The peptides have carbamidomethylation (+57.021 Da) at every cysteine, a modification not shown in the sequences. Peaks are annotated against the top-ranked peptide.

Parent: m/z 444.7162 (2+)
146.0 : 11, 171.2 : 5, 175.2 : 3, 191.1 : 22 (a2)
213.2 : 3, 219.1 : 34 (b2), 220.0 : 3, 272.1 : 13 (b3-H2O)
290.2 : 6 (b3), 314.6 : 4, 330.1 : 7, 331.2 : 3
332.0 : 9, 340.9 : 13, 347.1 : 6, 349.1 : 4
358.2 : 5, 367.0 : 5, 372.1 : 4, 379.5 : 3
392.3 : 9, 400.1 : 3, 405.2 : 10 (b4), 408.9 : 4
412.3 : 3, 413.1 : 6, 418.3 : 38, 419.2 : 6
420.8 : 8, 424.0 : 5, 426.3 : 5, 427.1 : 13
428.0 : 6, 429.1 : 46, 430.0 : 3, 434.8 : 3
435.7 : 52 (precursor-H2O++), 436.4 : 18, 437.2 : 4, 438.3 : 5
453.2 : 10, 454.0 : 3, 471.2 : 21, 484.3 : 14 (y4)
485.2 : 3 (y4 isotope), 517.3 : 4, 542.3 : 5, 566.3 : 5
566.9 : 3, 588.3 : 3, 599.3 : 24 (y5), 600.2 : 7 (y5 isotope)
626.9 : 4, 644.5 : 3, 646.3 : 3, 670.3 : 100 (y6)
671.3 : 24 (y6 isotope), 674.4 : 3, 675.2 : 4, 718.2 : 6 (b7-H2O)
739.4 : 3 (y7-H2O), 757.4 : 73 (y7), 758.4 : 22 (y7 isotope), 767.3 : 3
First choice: MSADAM(+15.99)LK(+6.02)
Confidence in the match: 99%
Chemical formula: C29[13C]6H63N9O13S2
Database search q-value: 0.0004
Protein: Troponin I, fast skeletal muscle (Tnni2, P13412)
Observed mass: 887.418 Da
Order not shown by the fragments: A5-K8

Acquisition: The material is from Mus musculus. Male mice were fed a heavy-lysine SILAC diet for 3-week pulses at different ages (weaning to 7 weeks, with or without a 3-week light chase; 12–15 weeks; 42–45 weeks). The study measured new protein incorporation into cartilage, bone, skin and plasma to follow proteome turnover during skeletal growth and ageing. Bone/cartilage: DTT/IAA, 4 M GuHCl, trypsin; plasma and cryomilled skin: urea/SDS extraction, methanol/chloroform precipitation, trypsin; C18 SPE. Nano-LC (50 cm EASY-Spray, 60 min gradient) on Orbitrap Fusion Lumos or Q Exactive HF. Conditions of this sample: treatment: pulsed SILAC heavy lysine diet. Protein cleavage by trypsin. Acquired with CID fragmentation. Fragments were measured at unit resolution, so match them within 0.5 m/z.